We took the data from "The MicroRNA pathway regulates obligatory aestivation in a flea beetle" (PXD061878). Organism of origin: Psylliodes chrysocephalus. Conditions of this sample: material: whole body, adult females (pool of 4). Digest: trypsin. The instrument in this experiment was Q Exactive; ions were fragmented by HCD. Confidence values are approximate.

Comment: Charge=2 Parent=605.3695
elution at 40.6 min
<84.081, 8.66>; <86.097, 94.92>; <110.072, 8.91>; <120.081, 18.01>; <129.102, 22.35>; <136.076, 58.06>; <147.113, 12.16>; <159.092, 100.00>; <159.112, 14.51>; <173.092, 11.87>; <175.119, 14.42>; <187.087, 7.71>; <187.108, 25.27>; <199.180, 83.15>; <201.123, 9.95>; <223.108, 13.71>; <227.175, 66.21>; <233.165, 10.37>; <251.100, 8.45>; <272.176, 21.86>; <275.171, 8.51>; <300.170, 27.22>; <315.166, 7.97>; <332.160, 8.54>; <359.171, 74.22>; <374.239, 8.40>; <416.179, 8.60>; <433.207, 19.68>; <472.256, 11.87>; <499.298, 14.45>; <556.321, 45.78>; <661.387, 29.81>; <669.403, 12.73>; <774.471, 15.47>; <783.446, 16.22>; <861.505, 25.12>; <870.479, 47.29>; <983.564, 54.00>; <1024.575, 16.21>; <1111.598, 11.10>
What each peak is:
mz,ion
86.097,immonium L/I
199.180,a2
227.175,b2
983.564,y9
870.479,y8
556.321,y5
783.446,y7
499.298,y4
175.119,y1
669.403,y6
201.123,int. IS
315.166,int. ISN
Proposed peptide: IIISNLGPQVR
Match probability: 99%
Mods: none | Chemical formula: C54H96N16O15 | Calculated mass: 1208.7241 Da | Matched intensity: 44% | Bonds covered: 7 of 10 | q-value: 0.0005 | Organism: Psylliodes chrysocephalus
Looks chimeric with: VSYSISSLVQK (2+), giving y1 147.113, b2 187.108, y2 275.171, y3 374.239, y6 661.387, y7 774.471, y8 861.505, y10 1111.598